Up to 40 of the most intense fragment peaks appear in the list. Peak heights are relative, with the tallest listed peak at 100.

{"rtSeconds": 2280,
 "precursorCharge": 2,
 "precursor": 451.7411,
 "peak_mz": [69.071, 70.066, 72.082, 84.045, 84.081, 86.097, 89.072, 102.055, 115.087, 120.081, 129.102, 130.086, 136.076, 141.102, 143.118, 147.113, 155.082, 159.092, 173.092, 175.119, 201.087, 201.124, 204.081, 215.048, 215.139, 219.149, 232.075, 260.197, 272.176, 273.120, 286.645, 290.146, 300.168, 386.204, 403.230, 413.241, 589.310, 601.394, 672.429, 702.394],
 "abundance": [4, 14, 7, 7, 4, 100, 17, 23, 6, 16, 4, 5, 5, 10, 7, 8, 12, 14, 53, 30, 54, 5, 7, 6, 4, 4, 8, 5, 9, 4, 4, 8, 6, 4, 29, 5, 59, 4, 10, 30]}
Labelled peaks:
175.119,y1+ +R
290.146,y2+ +D
403.230,y3+ +L
589.310,y4+ +W
702.394,y5+ +I
201.087,b2+ +AE
273.120,y2-NH3+
386.204,y3-NH3+
286.645,y4-NH3++
173.092,a2+
272.176,IW-CO internal
300.168,IW internal
84.045,Imm-E-H2O
86.097,Imm-L/I
102.055,Imm-E
159.092,Imm-W
Putative peptide: AEIWLDR
Probability correct: 99%
PTMs: none
Precursor error: +2.1 ppm
Explained intensity: 71%
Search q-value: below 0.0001
Precursor neutral mass: 901.468 Da
Order not shown by the fragments: A1-E2

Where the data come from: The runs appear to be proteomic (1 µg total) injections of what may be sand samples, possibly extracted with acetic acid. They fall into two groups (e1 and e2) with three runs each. Protein digestion was performed with trypsin. Frag. method: HCD.